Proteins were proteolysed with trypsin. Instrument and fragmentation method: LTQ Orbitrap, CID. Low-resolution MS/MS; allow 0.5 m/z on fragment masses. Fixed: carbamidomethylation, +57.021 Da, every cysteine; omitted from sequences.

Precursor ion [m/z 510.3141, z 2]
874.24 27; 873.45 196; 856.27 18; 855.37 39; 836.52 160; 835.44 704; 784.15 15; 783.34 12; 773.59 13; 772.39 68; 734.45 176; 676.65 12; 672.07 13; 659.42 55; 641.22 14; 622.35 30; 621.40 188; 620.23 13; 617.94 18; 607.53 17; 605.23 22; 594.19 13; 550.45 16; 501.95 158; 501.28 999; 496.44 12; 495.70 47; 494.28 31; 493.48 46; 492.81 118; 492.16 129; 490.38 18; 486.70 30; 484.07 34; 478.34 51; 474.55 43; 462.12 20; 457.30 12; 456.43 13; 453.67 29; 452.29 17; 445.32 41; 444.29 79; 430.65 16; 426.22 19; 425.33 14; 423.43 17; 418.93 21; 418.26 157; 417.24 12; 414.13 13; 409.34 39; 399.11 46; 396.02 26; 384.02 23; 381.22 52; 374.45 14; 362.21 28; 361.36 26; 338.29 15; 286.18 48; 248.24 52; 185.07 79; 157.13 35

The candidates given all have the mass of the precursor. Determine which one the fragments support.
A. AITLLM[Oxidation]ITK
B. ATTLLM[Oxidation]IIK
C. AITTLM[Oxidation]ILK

AITLLM[Oxidation]ITK, labeled A. Counting the matched b and y ions gives 13 for A, 2 for B and 7 for C.

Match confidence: 99%
Peak identities: 157.13 is a2, 185.07 is b2, 248.24 is y2, 286.18 is b3, 361.36 is y3, 381.22 is b4-H2O, 399.11 is b4, 418.26 is y7(2+), 501.28 is prec-H2O(2+), 621.40 is y5, 622.35 is y5 iso1, 659.42 is b6, 734.45 is y6, 772.39 is b7, 773.59 is b7 iso1, 835.44 is y7, 836.52 is y7 iso1, 873.45 is b8